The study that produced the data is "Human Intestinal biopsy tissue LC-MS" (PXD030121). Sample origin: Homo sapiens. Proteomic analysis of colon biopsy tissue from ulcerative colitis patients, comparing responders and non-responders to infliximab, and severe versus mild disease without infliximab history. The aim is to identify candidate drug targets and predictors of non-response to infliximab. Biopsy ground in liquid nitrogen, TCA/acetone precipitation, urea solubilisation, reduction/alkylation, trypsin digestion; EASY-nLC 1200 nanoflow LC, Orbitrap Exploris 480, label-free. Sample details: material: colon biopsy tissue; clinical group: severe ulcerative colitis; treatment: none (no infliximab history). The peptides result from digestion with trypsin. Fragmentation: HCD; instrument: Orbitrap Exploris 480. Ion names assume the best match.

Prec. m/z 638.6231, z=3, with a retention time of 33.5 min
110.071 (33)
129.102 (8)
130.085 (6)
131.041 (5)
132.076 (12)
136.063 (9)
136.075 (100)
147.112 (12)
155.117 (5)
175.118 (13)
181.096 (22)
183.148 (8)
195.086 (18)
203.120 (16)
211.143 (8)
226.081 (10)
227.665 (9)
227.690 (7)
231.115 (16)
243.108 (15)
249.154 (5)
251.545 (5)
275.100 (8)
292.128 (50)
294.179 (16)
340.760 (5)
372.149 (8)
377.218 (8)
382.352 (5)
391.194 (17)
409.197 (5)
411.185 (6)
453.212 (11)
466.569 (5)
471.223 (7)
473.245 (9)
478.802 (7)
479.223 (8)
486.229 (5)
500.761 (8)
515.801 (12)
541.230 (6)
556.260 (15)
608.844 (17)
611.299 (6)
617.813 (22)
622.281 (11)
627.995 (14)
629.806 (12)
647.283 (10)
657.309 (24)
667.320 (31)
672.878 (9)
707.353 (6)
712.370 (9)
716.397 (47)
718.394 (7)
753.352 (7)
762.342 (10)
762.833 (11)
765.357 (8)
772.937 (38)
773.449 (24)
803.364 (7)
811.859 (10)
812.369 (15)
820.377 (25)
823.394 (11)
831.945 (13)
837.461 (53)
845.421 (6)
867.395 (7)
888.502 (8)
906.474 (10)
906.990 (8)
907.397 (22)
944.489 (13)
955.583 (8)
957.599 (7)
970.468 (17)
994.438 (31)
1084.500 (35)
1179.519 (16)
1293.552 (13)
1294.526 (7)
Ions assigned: 175.118 = y1+; 409.197 = y3+; 556.260 = y4+; 657.309 = y5+; 820.377 = y6+; 907.397 = y7+; 994.438 = y8+; 1179.519 = y10+; 1293.552 = y11+; 647.283 = y11++; 762.342 = y13++; 811.859 = y14++; 292.128 = b2+; 391.194 = b3+; 803.364 = y14-NH3++; 867.395 = y15-NH3++; 275.100 = b2-NH3+; 110.071 = Imm-H; 136.075 = Imm-Y
Ranked matches:
1) YQVMVNGQSSYTFD(-18.01)HR, 85%
Modifications: dehydration on D14
Elemental formula: C84H120N24O26S
Monoisotopic mass: 1912.8526 Da
Mass error: -2.7 ppm
Intensity explained: 34%
Cleavages seen: 11 of 15
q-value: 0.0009
Protein match: Galectin-10 (CLC, Q05315)
Position in protein: 100-115